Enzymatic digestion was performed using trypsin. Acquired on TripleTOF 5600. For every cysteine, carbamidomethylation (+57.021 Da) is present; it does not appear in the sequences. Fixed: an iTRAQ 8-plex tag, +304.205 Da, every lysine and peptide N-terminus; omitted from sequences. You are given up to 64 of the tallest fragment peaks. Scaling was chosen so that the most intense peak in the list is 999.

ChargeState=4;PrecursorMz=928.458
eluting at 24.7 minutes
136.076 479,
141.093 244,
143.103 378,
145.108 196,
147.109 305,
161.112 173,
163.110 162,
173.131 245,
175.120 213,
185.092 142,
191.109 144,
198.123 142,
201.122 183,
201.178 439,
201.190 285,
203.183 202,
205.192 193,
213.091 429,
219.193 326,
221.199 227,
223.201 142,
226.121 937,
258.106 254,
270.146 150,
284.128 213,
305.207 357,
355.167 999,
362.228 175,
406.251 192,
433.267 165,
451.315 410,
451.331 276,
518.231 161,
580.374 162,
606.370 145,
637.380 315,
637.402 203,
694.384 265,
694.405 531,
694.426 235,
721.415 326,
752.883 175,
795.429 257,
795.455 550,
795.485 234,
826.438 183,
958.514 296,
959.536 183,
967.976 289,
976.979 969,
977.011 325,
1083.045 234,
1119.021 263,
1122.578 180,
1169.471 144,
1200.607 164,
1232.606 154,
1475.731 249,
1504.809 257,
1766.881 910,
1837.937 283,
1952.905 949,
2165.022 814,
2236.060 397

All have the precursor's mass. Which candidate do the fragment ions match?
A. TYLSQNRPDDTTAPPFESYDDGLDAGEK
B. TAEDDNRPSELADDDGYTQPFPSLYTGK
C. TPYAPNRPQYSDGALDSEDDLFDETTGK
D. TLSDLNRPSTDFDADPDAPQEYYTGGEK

Choice D (TLSDLNRPSTDFDADPDAPQEYYTGGEK). Series b and y, matched ions: 2 for A, 2 for B, 1 for C and 15 for D.

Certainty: near certain
Fragment annotation: y1 at 451.315 | y3 at 637.380 | y4 at 694.405 | y5 at 795.455 | y6 at 958.514 | y10 at 1475.731 | b3 at 606.370 | b4 at 721.415 | b11 at 1504.809 | b12++ at 826.438 | b13 at 1766.881 | b14 at 1837.937 | b15++ at 976.979 | b17 at 2165.022 | b18 at 2236.060 | y8-H2O at 1232.606 | b15-H2O++ at 967.976 | Imm-Y at 136.076